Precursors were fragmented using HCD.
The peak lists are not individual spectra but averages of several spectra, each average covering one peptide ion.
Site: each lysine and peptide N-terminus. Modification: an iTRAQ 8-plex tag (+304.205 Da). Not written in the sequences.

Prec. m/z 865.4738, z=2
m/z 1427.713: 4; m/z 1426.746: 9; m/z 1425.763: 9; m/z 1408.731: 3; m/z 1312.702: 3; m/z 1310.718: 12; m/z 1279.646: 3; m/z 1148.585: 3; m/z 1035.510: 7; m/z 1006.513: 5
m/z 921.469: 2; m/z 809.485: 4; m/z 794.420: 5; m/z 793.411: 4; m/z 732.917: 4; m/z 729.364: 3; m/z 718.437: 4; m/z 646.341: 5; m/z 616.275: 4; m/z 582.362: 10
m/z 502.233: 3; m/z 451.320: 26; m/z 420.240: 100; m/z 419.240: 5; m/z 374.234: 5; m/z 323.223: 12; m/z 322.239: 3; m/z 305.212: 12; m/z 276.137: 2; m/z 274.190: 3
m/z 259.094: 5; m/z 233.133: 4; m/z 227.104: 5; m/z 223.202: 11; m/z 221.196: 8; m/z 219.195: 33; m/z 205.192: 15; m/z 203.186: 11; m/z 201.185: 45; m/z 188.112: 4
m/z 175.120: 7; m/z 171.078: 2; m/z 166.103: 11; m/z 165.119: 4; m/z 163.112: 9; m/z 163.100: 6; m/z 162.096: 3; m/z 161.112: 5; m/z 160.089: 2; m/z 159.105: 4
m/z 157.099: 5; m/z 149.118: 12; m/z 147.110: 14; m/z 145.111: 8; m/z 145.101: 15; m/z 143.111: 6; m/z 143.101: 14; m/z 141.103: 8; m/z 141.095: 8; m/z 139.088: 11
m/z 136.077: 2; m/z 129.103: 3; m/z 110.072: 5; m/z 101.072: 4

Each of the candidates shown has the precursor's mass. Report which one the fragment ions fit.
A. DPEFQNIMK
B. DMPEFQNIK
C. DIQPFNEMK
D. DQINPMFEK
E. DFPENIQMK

Candidate A, DPEFQNIMK. Count the b and y ions that match: 11 for A, 4 for B, 6 for C, 4 for D and 7 for E.

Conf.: 99%
Annotated peaks:
m/z 451.320: y1
m/z 582.362: y2
m/z 809.485: y4
m/z 1310.718: y8
m/z 420.240: b1
m/z 646.341: b3
m/z 793.411: b4
m/z 921.469: b5
m/z 1035.510: b6
m/z 1148.585: b7
m/z 1279.646: b8
m/z 502.233: PEFQ internal
m/z 616.275: PEFQN internal
m/z 729.364: PEFQNI internal
m/z 101.072: imm Q
m/z 305.212: cleaved tag